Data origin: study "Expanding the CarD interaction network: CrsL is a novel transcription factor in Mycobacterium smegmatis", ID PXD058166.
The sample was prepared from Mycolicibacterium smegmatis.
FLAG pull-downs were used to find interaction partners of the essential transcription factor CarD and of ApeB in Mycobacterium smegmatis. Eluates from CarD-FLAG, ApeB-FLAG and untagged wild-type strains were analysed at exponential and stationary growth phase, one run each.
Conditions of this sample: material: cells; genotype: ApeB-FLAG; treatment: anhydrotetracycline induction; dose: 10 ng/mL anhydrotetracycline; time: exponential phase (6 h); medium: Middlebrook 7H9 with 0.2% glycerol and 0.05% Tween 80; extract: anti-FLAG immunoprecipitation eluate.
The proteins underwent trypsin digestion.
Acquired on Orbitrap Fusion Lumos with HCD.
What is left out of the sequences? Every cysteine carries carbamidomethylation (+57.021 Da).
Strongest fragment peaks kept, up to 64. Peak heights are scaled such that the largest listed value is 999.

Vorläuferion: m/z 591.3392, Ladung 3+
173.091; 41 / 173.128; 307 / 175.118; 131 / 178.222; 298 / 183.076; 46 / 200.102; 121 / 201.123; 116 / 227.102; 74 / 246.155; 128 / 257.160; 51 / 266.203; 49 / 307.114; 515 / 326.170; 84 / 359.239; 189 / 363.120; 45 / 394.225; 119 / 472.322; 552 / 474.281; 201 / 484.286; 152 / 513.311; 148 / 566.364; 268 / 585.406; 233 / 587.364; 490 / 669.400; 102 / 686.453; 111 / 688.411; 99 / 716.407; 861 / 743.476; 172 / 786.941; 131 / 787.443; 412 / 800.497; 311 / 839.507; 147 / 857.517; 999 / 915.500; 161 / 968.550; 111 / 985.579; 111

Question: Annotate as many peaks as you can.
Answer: 175.118 y1 | 246.155 y2 | 359.239 y3 | 472.322 y4 | 585.406 y5 | 686.453 y6 | 743.476 y7 | 800.497 y8 | 857.517 y9 | 985.579 y10 | 474.281 b4 | 587.364 b5 | 716.407 b6 | 787.443 b7 | 394.225 b7++ | 915.500 b8 | 839.507 y9-H2O | 968.550 y10-NH3 | 484.286 y10-H2O++ | 688.411 a6 | 200.102 internal AQ

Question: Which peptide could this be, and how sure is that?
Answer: {"RLGFLEAQGGGTILLAR": "highly likely, 90%"}